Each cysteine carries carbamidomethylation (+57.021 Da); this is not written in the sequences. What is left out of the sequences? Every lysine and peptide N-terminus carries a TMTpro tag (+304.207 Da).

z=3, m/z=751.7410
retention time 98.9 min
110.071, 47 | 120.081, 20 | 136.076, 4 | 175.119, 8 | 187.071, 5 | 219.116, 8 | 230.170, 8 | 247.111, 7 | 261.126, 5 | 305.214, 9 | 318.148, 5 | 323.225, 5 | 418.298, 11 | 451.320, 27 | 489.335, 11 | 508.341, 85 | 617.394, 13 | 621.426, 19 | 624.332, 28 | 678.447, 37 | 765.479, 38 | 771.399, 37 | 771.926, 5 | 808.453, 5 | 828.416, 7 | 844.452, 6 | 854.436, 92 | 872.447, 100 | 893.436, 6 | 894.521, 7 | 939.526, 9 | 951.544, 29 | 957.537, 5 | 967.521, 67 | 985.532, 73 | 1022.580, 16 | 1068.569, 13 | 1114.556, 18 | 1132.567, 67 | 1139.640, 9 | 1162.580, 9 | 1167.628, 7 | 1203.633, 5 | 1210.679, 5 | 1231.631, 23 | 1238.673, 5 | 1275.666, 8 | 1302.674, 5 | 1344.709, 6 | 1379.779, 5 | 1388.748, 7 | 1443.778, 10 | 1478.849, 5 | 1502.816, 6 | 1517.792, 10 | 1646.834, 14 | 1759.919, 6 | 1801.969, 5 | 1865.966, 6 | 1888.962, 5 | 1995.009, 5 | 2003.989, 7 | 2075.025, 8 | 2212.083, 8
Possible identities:
#1 GFDFTLM[+15.9949]VAGESGLGK	high
Modifications: oxidation on M7
Monoisotopic mass: 2252.2008 Da
Error: +0.2 ppm
Intensity explained: 75%
Backbone bonds with an ion: 13 of 15
Residues the ladder does not order: G1-D3
Matched peaks: 451.320 y1 +K, 508.341 y2 +G, 621.426 y3 +L, 678.447 y4 +G, 765.479 y5 +S, 894.521 y6 +E, 951.544 y7 +G, 1022.580 y8 +A, 624.332 b3 +GFD, 771.399 b4 +F, 872.447 b5 +T, 985.532 b6 +L, 1132.567 b7 +M[+15.9949], 1231.631 b8 +V, 1302.674 b9 +A, 854.436 b5-18, 967.521 b6-18, 1068.569 b7-64, 1114.556 b7-18, 1238.673 b9-64, 844.452 a5, 957.537 a6, 1203.633 a8, 187.071 internal-GE, 219.116 internal-M[+15.9949]V-28, 247.111 internal-M[+15.9949]V, 261.126 internal-LM[+15.9949], 318.148 internal-M[+15.9949]VA, 120.081 imm. F, 305.214 whole tag

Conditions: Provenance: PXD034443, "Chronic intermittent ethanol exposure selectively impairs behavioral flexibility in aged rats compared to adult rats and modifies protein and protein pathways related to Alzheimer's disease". Derived from Rattus norvegicus. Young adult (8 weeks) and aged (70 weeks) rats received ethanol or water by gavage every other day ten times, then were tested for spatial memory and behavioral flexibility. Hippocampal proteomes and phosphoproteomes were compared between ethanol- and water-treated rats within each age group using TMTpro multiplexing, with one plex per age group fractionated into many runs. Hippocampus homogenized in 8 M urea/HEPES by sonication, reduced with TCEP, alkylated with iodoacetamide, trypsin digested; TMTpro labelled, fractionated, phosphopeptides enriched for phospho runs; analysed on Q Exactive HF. Sample conditions: material: hippocampus; time: young adult (8 weeks old at start); tmt mix: ethanol gavage and water gavage rats; fraction: 9. The protein sample was treated with trypsin for digestion. The peptides were measured on Q Exactive HF.